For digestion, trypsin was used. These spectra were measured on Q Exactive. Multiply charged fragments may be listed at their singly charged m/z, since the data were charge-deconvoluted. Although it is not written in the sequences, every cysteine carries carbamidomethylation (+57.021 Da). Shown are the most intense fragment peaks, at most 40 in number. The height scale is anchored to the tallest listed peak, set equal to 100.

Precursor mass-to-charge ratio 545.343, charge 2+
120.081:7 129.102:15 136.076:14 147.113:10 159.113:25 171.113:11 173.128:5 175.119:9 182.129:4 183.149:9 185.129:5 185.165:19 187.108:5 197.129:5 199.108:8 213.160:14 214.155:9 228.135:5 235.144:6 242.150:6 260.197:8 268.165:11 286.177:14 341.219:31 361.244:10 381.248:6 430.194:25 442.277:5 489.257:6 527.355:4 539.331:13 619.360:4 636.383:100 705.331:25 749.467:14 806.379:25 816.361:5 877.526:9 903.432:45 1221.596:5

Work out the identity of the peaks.
y1 (175.119); a2 (185.165); b2 (213.160); internal PAV (268.165); b3 (341.219); y4 (442.277); y5 (539.331); y6-NH3 (619.360); y6 (636.383); y7 (749.467); y8 (877.526)

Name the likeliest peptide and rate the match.
LVQLPPPAVR
Conf.: high
Close rivals: none

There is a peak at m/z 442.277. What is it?
The identity of the m/z 442.277 peak is y4: the last 4 residues (PAVR), charge 1+.